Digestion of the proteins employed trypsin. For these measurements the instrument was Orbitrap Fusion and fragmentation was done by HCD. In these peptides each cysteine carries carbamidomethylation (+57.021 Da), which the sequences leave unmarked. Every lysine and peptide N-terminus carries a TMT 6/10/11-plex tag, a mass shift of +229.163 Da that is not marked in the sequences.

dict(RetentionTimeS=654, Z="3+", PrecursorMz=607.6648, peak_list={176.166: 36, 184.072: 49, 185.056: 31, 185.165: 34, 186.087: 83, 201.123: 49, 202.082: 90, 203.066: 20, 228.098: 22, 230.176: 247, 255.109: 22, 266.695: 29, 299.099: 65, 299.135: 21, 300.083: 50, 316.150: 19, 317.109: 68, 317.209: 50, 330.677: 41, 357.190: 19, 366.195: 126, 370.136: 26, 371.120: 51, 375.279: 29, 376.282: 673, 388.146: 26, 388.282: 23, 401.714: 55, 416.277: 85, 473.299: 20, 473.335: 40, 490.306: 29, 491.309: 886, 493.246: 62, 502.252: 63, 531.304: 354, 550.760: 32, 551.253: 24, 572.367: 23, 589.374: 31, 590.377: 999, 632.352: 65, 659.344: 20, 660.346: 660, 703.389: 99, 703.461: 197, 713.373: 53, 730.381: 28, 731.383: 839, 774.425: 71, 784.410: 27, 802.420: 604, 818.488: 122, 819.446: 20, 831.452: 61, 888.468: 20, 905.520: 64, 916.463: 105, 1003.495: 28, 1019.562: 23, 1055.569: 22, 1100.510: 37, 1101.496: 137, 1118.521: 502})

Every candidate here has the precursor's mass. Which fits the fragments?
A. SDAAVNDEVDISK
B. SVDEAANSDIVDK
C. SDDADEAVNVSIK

B, namely SVDEAANSDIVDK.

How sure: 99%
Fragment matches:
- 376.282: y1
- 491.309: y2
- 590.377: y3
- 703.461: y4
- 818.488: y5
- 905.520: y6
- 1019.562: y7
- 317.209: b1
- 416.277: b2
- 531.304: b3
- 660.346: b4
- 731.383: b5
- 802.420: b6
- 916.463: b7
- 1003.495: b8
- 1118.521: b9
- 473.299: y2-H2O
- 572.367: y3-H2O
- 713.373: b5-H2O
- 784.410: b6-H2O
- 1100.510: b9-H2O
- 1101.496: b9-NH3
- 388.282: a2
- 632.352: a4
- 703.389: a5
- 774.425: a6
- 888.468: a7
- 184.072: int. NS-H2O
- 185.056: int. SD-H2O
- 186.087: int. AN
- 202.082: int. NS
- 203.066: int. SD
- 299.099: int. NSD-H2O
- 316.150: int. SDI
- 317.109: int. NSD
- 388.146: int. ANSD